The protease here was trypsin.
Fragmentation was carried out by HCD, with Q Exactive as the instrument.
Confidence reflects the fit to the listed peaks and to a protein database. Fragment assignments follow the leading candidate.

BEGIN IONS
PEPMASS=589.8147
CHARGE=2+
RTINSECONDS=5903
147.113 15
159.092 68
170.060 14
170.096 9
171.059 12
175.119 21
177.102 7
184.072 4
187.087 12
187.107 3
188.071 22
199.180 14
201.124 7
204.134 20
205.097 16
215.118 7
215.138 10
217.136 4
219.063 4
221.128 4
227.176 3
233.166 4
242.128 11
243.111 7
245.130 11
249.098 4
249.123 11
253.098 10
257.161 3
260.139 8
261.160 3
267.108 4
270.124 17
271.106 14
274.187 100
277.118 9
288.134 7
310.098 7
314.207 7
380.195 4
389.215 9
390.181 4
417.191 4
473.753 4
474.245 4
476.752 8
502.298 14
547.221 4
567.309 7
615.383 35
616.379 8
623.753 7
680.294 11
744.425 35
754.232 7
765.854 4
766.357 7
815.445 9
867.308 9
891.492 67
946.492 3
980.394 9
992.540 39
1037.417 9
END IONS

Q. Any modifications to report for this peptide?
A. No, none to report.

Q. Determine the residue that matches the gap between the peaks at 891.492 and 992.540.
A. The residue mass of threonine (T) is 101.048, which matches the gap of 101.048.

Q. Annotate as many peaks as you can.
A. 274.187: y2, 159.092: W immonium, 891.492: y7, 992.540: y8, 744.425: y6, 615.383: y5, 175.119: y1, 270.124: b2-H2O, 199.180: internal IL-CO, 502.298: y4, 249.123: internal TF, 277.118: internal FE, 389.215: y3, 260.139: a2, 288.134: b2, 417.191: b3-H2O, 221.128: internal TF-CO, 257.161: y2-NH3, 227.176: internal IL

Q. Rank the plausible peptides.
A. WTFEILDVR
Probability correct: 0.99

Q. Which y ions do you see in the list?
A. y1, y2, y3, y4, y5, y6, y7 and y8.

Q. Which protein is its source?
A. Mast/stem cell growth factor receptor (Kit, Q63116), residues 66 to 74 (shared; other genes: 5).